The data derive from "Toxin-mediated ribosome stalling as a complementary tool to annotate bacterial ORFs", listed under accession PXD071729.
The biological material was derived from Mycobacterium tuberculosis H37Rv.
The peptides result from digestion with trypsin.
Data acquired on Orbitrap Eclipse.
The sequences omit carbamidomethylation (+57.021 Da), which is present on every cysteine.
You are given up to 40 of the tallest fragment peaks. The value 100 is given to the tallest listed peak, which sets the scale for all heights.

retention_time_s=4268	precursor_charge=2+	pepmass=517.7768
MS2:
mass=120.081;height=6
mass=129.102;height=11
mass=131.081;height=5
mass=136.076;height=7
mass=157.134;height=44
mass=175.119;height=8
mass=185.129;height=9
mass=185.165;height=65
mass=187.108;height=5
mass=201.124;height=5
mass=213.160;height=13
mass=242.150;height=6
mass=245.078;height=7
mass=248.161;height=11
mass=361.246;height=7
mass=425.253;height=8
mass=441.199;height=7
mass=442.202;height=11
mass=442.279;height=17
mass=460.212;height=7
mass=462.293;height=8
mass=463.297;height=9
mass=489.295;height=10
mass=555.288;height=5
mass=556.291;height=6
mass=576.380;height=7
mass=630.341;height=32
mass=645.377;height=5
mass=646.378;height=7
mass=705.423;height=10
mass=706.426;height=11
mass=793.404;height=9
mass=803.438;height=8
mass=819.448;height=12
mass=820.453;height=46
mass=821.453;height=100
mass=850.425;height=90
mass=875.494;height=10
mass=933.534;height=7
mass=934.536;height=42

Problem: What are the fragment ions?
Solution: {"y(1)": 175.119, "y(4)": 442.279, "y(6)": 630.341, "y(7)": 793.404, "y(8)": 850.425, "b(2)": 185.129, "b(3)": 242.150, "y(4)-NH3": 425.253, "y(5)-NH3": 556.291, "a(2)": 157.134, "imm(Y)": 136.076}

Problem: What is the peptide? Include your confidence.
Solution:
- AIGYGMPGIR (prob. 0.99)

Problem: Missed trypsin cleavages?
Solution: There are none.